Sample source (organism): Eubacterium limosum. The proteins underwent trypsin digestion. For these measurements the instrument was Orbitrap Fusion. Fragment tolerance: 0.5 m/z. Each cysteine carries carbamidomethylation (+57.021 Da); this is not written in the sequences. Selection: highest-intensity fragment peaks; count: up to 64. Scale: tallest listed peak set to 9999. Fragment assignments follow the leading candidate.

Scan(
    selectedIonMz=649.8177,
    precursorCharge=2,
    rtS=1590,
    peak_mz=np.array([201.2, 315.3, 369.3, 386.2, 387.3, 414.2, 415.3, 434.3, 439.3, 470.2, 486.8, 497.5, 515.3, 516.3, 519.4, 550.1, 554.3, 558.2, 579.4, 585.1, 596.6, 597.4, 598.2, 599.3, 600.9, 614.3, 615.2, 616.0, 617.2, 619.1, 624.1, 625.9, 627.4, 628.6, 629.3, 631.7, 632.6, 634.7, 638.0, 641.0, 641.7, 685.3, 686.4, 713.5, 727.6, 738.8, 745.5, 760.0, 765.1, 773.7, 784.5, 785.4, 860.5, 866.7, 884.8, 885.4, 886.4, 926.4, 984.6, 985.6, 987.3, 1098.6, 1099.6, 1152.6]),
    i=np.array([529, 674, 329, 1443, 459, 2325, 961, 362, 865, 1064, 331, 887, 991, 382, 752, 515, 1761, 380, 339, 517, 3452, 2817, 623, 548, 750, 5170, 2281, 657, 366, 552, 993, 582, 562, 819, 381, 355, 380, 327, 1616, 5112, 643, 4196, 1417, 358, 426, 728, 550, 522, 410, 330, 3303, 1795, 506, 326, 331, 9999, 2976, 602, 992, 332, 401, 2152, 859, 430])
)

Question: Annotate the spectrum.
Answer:
y3 +YEK: 439.3
y4 +D: 554.3
y5 +M: 685.3
y6 +V: 784.5
y7 +T: 885.4
y8 +V: 984.6
y9 +N: 1098.6
b2 +LS: 201.2
b3 +N: 315.3
b4 +V: 414.2
b5 +T: 515.3
b6 +V: 614.3
b7 +M: 745.5
b8 +D: 860.5
b10 +YE: 1152.6
a4: 386.2
p-18^2+: 641.0
b5 13C: 516.3
b6 13C: 615.2
y5 13C: 686.4
y6 13C: 785.4
y7 13C: 886.4
y8 13C: 985.6
y9 13C: 1099.6

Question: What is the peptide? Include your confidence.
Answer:
  LSNVTVMDYEK	confident